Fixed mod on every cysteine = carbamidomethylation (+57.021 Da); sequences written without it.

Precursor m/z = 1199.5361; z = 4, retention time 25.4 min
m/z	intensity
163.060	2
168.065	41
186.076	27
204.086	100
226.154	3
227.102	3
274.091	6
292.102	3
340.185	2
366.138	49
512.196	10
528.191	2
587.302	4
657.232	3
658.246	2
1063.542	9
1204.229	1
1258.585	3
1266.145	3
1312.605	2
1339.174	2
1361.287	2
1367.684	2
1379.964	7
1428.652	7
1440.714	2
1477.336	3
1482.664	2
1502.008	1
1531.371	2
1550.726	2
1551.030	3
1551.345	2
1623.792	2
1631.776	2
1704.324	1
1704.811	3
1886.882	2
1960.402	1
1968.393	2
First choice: not identified
Observed mass: 4794.115 Da

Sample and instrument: The digestion used trypsin. The spectra were recorded with HCD fragmentation.